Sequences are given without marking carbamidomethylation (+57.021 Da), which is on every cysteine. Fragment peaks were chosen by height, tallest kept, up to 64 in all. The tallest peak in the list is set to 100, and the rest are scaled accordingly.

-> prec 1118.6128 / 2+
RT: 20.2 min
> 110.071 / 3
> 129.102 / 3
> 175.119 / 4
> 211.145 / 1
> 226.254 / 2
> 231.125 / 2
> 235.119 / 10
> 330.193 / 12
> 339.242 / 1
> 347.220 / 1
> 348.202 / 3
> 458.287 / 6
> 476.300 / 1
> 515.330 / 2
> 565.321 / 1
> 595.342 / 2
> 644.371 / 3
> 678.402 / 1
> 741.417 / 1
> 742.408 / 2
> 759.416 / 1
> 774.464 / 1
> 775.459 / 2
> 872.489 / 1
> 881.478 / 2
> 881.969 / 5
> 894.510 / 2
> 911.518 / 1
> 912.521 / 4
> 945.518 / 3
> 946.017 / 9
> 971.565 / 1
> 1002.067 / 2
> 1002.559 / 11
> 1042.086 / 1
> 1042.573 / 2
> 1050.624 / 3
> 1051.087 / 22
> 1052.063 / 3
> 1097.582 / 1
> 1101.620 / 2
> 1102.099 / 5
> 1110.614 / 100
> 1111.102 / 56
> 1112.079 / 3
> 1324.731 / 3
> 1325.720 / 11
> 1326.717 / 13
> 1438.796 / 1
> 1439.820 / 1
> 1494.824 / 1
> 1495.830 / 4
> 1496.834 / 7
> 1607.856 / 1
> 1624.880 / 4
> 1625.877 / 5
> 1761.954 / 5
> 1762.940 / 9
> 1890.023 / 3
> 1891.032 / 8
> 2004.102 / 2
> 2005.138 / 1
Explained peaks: [(175.119, "y1"), (515.330, "y4"), (644.371, "y5"), (872.489, "y7"), (971.565, "y8"), (1325.720, "y11"), (1438.796, "y12"), (1495.830, "y13"), (235.119, "b2"), (348.202, "b3"), (476.300, "b4"), (741.417, "b6"), (911.518, "b8"), (330.193, "b3-H2O"), (458.287, "b4-H2O"), (595.342, "b5-H2O"), (894.510, "b8-NH3"), (110.071, "imm H"), (1326.717, "y11 iso1"), (1496.834, "y13 iso1")]
Ranked matches: {"HPIKHQGLPQEVLN(+0.98)ENLLR": 0.95}
Calculated mass: 2235.2124 Da
From protein: Alpha-S1-casein (CSN1S1, P02662)
Residues: 19-37
Taxon: Bos taurus
Measured neutral mass: 2235.211 Da

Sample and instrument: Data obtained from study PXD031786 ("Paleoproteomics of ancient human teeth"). In terms of species, the sample is from Homo sapiens. Sample details: material: ancient tooth. Enzyme used for proteolysis: trypsin. Acquisition was done on Orbitrap Exploris 480.